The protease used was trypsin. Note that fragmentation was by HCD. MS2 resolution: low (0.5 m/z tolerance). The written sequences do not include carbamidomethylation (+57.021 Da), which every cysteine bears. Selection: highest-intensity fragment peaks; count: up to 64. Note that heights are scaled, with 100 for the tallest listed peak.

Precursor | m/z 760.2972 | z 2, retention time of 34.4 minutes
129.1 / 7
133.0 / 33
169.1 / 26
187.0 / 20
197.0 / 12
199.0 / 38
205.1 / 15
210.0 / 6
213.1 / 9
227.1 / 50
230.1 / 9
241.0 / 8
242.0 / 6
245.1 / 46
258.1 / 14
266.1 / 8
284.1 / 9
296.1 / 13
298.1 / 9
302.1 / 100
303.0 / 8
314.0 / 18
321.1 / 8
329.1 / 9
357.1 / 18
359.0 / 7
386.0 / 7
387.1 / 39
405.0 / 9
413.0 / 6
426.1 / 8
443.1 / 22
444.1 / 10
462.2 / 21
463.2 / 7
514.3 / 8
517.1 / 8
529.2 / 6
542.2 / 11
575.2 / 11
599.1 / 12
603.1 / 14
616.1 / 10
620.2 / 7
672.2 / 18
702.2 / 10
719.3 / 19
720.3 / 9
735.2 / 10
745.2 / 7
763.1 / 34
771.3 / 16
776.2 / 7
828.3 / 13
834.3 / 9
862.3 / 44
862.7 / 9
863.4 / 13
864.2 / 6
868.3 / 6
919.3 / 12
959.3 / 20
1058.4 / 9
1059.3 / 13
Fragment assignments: 205.1: y2 +EG | 302.1: y3 +P | 462.2: y4 +C | 197.0: b2 +VP | 298.1: b3 +T | 542.2: b5 +DE | 702.2: b6 +C | 862.3: b7 +C | 959.3: b8 +P | 1058.4: b9 +V | 187.0: y2-H2O | 284.1: y3-H2O | 169.1: a2 | 514.3: a5 | 463.2: y4 13C
Peptide call: VPTDECCPVCPEG
Posterior probability: 0.99
Modified residues: only the fixed ones
Molecular formula: C60H94N16O24S3
Monoisotopic mass: 1518.5789 Da
Precursor error: +0.6 ppm
Cleavages seen: 9 of 12
Neutral mass: 1518.580 Da
Cleavage: one end was not made by the enzyme
Stretches of unproven order: V1-P2, D4-E5, E12-G13